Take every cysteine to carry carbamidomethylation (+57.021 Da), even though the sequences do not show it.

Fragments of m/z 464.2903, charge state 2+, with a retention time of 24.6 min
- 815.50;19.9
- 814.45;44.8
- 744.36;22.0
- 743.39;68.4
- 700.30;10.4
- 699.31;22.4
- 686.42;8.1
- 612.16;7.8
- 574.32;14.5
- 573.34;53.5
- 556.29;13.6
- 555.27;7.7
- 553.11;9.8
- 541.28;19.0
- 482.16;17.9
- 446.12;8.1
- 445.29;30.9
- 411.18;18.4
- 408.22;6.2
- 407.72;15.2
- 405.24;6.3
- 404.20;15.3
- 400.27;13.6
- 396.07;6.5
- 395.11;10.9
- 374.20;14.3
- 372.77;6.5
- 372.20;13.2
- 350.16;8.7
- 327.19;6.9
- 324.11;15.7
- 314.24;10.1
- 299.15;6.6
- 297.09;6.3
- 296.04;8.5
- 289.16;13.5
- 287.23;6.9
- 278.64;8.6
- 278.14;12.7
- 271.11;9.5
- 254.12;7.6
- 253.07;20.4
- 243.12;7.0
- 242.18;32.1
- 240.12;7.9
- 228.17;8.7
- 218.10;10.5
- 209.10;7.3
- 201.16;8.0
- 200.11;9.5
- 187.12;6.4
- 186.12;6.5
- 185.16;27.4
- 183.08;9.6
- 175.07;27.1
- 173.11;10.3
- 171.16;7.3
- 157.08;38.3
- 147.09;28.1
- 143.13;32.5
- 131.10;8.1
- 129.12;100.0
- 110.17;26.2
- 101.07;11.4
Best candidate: IAGIQAAKR - 99%
Monoisotopic mass: 926.5661 Da | Precursor error: -0.1 ppm | Explained intensity: 44% | Bond coverage: 7 of 8 | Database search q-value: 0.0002 | Measured neutral mass: 926.566 Da
Marked peaks: y7+ (743.39) | y5+ (573.34) | y8+ (814.45) | a2+ (157.08) | b3+ (242.18) | y4+ (445.29) | b2+ (185.16) | y1+ (175.07) | y7+ 13C (744.36) | y8+ 13C (815.50) | y8++ (407.72) | y5+ 13C (574.32) | y3+ (374.20) | y5-NH3+ (556.29) | y7++ (372.20) | y4+ 13C (446.12) | y6+ (686.42) | y5-H2O+ (555.27) | a4+ (327.19) | y5++ (287.23)

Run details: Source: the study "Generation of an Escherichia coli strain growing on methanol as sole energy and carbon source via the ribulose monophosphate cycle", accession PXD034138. Sample: Escherichia coli. The study compares the proteome of an ancestral methanol-dependent Escherichia coli strain (BW25113 ΔfrmA ΔtpiA expressing mdh, hps and phi) grown on methanol plus pyruvate with that of an evolved synthetic methylotroph grown on methanol alone. Five biological replicate cultures per strain were harvested at mid-exponential phase and analysed by label-free proteomics. Recorded for this sample: material: cells. The peptides come from proteins digested with trypsin. These spectra were measured on Orbitrap Fusion Lumos. Low-resolution MS/MS; allow 0.5 m/z on fragment masses.